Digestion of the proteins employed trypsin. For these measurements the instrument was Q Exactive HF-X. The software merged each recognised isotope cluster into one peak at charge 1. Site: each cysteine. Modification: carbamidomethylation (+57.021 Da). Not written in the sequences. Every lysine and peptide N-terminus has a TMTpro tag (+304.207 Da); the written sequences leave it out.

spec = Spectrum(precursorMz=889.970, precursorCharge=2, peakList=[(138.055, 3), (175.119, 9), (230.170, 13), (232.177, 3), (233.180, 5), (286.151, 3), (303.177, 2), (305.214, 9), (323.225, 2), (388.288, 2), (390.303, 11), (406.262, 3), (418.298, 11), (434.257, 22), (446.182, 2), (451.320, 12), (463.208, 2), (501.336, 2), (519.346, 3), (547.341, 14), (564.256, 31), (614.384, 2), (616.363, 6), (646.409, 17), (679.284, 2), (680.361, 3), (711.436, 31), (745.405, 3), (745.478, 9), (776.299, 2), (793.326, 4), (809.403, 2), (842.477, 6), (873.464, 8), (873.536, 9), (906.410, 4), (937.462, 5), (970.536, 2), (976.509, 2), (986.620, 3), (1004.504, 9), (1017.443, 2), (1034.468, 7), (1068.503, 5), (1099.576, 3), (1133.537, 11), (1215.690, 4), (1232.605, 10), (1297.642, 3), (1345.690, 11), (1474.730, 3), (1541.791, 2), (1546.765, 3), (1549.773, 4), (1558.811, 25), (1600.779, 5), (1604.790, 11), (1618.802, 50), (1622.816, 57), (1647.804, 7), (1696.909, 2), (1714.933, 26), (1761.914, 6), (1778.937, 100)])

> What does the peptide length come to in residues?
12 residues.

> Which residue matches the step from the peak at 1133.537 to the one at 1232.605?
The gap comes to 99.068. The residue that fits is valine (V), residue mass 99.068.

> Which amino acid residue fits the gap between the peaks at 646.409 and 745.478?
The interval measures 99.069 and matches valine (V), residue mass 99.068.

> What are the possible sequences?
{"EIVVQINDTCQR": "99%"}

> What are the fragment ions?
175.119: y1, 286.151: y2-NH3, 303.177: y2, 305.214: intact tag, 406.262: a1, 434.257: b1, 446.182: y3-NH3, 463.208: y3, 519.346: a2, 547.341: b2, 564.256: y4, 646.409: b3, 679.284: y5, 745.478: b4, 776.299: y6-NH3, 793.326: y6, 873.536: b5, 906.410: y7, 986.620: b6, 1017.443: y8-NH3, 1034.468: y8, 1133.537: y9, 1215.690: b8, 1232.605: y10, 1345.690: y11, 1778.937: parent

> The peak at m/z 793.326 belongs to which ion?
The m/z 793.326 peak is y6, meaning the last 6 residues (NDTCQR), charge 1+.

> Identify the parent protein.
DnaJ homolog subfamily A member 3, mitochondrial (DNAJA3, A0A9F3QUR9), residues 15 to 26.